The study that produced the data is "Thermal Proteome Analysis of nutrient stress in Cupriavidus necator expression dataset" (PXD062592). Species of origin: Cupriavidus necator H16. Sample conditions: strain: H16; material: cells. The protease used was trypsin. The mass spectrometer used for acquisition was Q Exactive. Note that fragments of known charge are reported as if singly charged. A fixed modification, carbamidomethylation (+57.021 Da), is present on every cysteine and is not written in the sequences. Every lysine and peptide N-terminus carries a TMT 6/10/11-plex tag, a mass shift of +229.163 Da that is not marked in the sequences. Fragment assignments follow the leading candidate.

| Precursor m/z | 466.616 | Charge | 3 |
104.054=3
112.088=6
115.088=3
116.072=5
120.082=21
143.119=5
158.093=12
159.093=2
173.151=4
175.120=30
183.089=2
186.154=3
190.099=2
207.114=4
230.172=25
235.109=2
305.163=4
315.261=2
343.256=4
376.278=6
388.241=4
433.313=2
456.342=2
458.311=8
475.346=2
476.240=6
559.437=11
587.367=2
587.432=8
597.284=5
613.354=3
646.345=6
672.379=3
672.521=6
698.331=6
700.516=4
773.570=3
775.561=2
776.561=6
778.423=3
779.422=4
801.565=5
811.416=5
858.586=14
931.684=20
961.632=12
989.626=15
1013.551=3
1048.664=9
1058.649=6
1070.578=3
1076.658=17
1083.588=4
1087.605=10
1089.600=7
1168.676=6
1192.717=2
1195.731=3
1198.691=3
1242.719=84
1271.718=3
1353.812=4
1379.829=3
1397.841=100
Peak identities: 175.120 = y1 | 597.284 = y5 | 698.331 = y6 | 811.416 = y7 | 587.432 = b1 | 700.516 = b2 | 801.565 = b3 | 858.586 = b4 | 989.626 = b5 | 1076.658 = b6 | 158.093 = y1-NH3 | 305.163 = y2-NH3 | 1058.649 = b6-H2O | 559.437 = a1 | 672.521 = a2 | 773.570 = a3 | 961.632 = a5 | 1048.664 = a6 | 1397.841 = p | 104.054 = immonium M | 112.088 = immonium R-NH3 | 120.082 = immonium F | 230.172 = cleaved tag
Sequence: KLTGMSFR
Confidence: 0.99
Competing matches: none
Modifications: only the fixed ones
Elemental formula: C57[13C]8H110N14[15N]2O15S
Calculated monoisotopic mass: 1396.8266 Da
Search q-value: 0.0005
Protein: Glyceraldehyde-3-phosphate dehydrogenase (gapA, Q0K700)
Precursor neutral mass: 1396.826 Da